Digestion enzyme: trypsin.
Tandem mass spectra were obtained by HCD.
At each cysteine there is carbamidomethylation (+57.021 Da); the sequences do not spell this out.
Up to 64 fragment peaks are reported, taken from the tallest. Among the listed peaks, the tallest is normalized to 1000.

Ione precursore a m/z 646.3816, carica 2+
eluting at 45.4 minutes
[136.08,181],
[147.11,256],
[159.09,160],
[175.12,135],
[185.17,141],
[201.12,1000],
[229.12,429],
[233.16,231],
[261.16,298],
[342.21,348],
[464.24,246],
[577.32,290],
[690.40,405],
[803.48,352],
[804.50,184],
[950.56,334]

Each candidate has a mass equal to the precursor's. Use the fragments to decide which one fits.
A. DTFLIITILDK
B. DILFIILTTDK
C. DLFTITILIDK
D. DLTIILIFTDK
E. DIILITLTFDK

B fits best. Matches (b and y ions) = 1 for A, 8 for B, 2 for C, 2 for D and 4 for E.

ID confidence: firm
Assignments: y1 (147.11); a2 (201.12); b2 (229.12); int. LF-CO (233.16); int. LF (261.16); b3 (342.21); y4 (464.24); y5 (577.32); y6 (690.40); y7 (803.48); y8 (950.56)